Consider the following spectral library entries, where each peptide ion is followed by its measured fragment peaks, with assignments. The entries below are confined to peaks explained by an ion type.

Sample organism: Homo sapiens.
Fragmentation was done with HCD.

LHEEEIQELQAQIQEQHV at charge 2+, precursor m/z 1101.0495
(251.150, 100) (b2)
(255.145, 39) (y2)
(267.109, 9) (int HE)
(365.191, 10) (y3-H2O)
(366.178, 10) (y3-NH3)
(380.193, 56) (b3)
(509.237, 30) (b4)
(512.247, 30) (y4)
(525.195, 10) (int HEEE)
(623.282, 24) (y5-NH3)
(638.281, 84) (b5)
(640.301, 44) (y5)
(751.364, 62) (b6)
(753.388, 40) (y6)
(864.431, 12) (y7-NH3)
(879.428, 53) (b7)
(881.445, 30) (y7)
(952.483, 63) (y8)
(1008.463, 64) (b8)
(1044.505, 23) (y17++)
(1063.524, 20) (y9-NH3)
(1080.536, 34) (y9)
(1092.531, 39) (prec-NH3++)
(1121.544, 38) (b9)
(1193.630, 49) (y10)
(1249.614, 48) (b10)
(1320.639, 39) (b11)
(1322.667, 53) (y11)
(1450.720, 42) (y12)
(1561.789, 28) (b13)
(1563.799, 28) (y13)
(1692.873, 19) (y14)
(1950.938, 29) (y16)
Reliability: 99%

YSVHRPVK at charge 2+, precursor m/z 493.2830
(110.071, 59) (immonium H)
(129.102, 100) (y1-H2O)
(130.086, 61) (y1-NH3)
(136.076, 99) (immonium Y)
(147.113, 77) (y1)
(223.107, 30) (a2)
(233.091, 10) (b2-H2O)
(246.181, 22) (y2)
(251.102, 27) (b2)
(318.700, 52) (y5++)
(343.234, 16) (y3)
(368.234, 28) (y6++)
(411.750, 46) (y7++)
(499.334, 36) (y4)
Reliability: 99%

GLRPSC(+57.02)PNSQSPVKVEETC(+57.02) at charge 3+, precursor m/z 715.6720
(101.071, 8) (immonium Q)
(133.043, 15) (immonium C(cam))
(143.118, 6) (a2)
(171.113, 5) (b2)
(179.048, 100) (y1)
(197.129, 7) (int PV)
(212.103, 15) (int PN)
(216.097, 8) (int SQ)
(280.096, 40) (y2)
(299.134, 6) (int PNS)
(325.223, 5) (int PVK)
(327.214, 22) (b3)
(391.128, 4) (y3-H2O)
(441.715, 6) (b8++)
(476.228, 4) (b9-H2O++)
(476.723, 5) (b9-NH3++)
(481.237, 14) (y8++)
(485.233, 18) (b9++)
(540.256, 6) (b10-H2O++)
(549.258, 6) (b10++)
(583.771, 5) (b11-H2O++)
(584.267, 8) (b11-NH3++)
(592.779, 14) (b11++)
(671.329, 42) (b6)
(682.373, 6) (int PVKVEE)
(710.004, 4) (prec-NH3+++)
(765.342, 7) (y6)
(804.426, 8) (b15++)
(864.401, 5) (y7)
(868.942, 8) (b16++)
(882.429, 21) (b8)
(924.951, 5) (b17-NH3++)
(933.462, 14) (b17++)
(943.443, 6) (y8-H2O)
(951.437, 6) (b9-H2O)
(961.466, 33) (y8)
(969.453, 6) (b9)
(975.472, 7) (b18-NH3++)
(983.975, 5) (b18++)
(1048.498, 22) (y9)
(1097.520, 7) (b10)
(1184.550, 16) (b11)
(1263.583, 5) (y11)
(1380.669, 7) (b13)
Reliability: 99%

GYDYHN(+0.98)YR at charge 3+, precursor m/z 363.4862
(88.040, 3) (immonium D)
(110.072, 25) (immonium H)
(112.087, 3) (immonium R-NH3)
(136.076, 100) (immonium Y)
(158.092, 2) (y1-NH3)
(175.119, 8) (y1)
(193.097, 61) (a2)
(221.092, 3) (b2)
(251.103, 23) (int YD-CO)
(253.093, 8) (int HN(+0.98))
(279.098, 2) (int YD)
(295.638, 46) (y4++)
(301.130, 4) (int YH)
(338.182, 45) (y2)
(377.169, 11) (y5++)
(416.159, 5) (int DYH)
(425.677, 2) (y6-H2O++)
(426.172, 2) (y6-NH3++)
(434.683, 19) (y6++)
(453.209, 19) (y3)
(531.182, 4) (int DYHN(+0.98))
(590.269, 12) (y4)
Reliability: 99%

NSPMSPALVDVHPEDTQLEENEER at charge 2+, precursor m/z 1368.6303
(229.100, 3) (int PM)
(298.123, 6) (int SPM-H2O)
(304.160, 11) (y2)
(316.133, 14) (int SPM)
(496.276, 11) (int PALVD)
(517.209, 3) (b5)
(547.246, 9) (y4)
(597.305, 3) (int PMSPAL)
(676.290, 8) (y5)
(798.378, 7) (b8)
(805.330, 6) (y6)
(880.421, 3) (b9-NH3)
(897.449, 9) (b9)
(918.415, 6) (y7)
(995.462, 3) (b10-NH3)
(1012.482, 16) (b10)
(1026.478, 8) (y17++)
(1094.529, 5) (b11-NH3)
(1110.522, 29) (y19++)
(1147.522, 26) (y9)
(1154.046, 10) (y20++)
(1220.603, 6) (a12)
(1231.575, 5) (b12-NH3)
(1248.600, 40) (b12)
(1262.554, 9) (y10)
(1268.094, 34) (y22++)
(1303.087, 5) (y23-NH3++)
(1311.607, 5) (y23++)
(1312.103, 9) (y23++ isotope)
(1359.614, 10) (prec-H2O++)
(1360.116, 46) (prec-NH3++)
(1474.684, 3) (b14)
(1488.644, 100) (y12)
(1589.749, 11) (b15)
(1625.706, 43) (y13)
(1724.769, 42) (y14)
(1839.810, 26) (y15)
(1938.866, 11) (y16)
(2051.957, 10) (y17)
(2220.071, 11) (y19)
Reliability: 99%